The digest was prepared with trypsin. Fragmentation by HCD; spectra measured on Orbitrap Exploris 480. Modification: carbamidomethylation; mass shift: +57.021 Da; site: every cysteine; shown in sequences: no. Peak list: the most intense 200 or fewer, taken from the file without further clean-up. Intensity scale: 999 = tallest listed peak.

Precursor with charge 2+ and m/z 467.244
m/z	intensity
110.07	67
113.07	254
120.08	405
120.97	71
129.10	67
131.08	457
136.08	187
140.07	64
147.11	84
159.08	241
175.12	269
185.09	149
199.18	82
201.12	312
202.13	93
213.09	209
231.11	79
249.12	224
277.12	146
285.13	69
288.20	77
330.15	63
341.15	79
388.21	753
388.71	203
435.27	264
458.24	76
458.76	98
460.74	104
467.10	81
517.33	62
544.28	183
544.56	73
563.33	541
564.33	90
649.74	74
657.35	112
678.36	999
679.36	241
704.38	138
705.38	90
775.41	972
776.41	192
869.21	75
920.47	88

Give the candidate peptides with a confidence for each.
GTPDQFLR
Probability correct: 99%
Other possibilities: n/a

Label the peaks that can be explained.
678.36 is y5; 775.41 is y6; 388.21 is y6++; 563.33 is y4; 131.08 is a2; 120.08 is imm(F); 175.12 is y1; 435.27 is y3; 159.08 is b2; 679.36 is y5 isotope; 213.09 is PD internal; 388.71 is y6++ isotope; 776.41 is y6 isotope; 185.09 is PD-CO internal; 564.33 is y4 isotope; 341.15 is PDQ internal; 288.20 is y2; 458.24 is prec-H2O++